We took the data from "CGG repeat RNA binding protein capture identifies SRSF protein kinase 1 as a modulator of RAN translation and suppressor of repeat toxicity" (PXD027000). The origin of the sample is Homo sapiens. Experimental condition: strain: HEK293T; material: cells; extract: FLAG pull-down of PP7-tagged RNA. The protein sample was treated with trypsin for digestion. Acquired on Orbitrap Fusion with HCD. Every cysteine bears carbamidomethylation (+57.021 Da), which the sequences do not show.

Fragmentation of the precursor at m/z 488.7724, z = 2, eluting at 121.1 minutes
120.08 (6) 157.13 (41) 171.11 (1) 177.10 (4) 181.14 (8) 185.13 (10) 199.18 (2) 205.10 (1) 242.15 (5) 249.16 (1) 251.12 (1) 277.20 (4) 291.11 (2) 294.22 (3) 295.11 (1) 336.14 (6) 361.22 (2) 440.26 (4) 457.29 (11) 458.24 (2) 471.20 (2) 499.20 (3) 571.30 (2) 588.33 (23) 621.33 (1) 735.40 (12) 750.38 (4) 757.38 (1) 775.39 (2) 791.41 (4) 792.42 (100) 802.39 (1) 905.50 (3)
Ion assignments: {"181.14": "y1 +R[+6.0201]", "294.22": "y2 +I", "457.29": "y3 +Y", "588.33": "y4 +M", "735.40": "y5 +F", "792.42": "y6 +G", "905.50": "y7 +L", "185.13": "b2 +AL", "242.15": "b3 +G", "277.20": "y2-NH3", "440.26": "y3-NH3", "571.30": "y4-NH3", "775.39": "y6-NH3", "157.13": "a2", "171.11": "internal LG", "177.10": "internal GF-CO", "205.10": "internal GF", "295.11": "internal MY", "336.14": "internal GFM", "499.20": "internal GFMY", "120.08": "immonium F"}
Best match: ALGFMYIR[+6.0201] [0.99]
Formula: C40[13C]6H71N11O10S | Calculated monoisotopic mass: 975.5307 Da | Share of listed intensity explained: 92% | Cleavages seen: 7 of 7 | From protein: Pre-mRNA-splicing factor 38B (PRPF38B, Q5VTL8) | Organism: Homo sapiens